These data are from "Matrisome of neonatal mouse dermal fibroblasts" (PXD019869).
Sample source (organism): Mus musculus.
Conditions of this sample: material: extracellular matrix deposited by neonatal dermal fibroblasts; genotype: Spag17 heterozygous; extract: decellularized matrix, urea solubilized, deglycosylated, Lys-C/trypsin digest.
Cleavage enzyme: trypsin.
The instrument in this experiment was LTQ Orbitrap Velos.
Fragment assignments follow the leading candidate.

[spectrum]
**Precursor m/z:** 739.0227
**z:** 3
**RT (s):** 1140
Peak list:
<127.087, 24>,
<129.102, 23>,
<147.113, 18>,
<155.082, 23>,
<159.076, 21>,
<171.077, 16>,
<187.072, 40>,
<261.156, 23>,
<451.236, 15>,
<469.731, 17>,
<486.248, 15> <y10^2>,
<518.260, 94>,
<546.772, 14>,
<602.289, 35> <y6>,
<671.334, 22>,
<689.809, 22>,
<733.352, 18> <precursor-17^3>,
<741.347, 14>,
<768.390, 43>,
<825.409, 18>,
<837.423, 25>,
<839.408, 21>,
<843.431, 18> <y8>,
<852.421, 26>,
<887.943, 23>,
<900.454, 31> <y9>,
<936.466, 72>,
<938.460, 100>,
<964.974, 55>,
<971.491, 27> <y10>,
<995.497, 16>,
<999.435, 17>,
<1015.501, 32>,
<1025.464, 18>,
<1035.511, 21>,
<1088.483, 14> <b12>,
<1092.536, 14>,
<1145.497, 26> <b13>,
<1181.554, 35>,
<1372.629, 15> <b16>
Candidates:
1. GGP[Oxidation]GSRGFP[Oxidation]GADGVAGP[Oxidation]KGPSGER	30%